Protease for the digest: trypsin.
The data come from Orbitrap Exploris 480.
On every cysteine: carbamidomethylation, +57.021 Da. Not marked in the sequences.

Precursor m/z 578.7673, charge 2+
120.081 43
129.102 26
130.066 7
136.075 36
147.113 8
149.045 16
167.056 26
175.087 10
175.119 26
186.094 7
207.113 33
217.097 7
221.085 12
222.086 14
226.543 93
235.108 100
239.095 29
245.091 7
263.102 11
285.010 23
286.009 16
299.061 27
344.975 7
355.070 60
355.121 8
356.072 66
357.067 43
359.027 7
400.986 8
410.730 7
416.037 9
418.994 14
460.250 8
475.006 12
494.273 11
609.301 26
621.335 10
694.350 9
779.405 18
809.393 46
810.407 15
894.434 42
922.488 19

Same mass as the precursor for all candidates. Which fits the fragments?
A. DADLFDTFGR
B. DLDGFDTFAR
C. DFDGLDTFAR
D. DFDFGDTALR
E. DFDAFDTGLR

Answer: C

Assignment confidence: very high, 99%
Fragment assignments: 120.081 = immonium F; 175.119 = y1; 235.108 = a2; 245.091 = b2-H2O; 263.102 = b2; 494.273 = y4; 609.301 = y5; 779.405 = y7; 894.434 = y8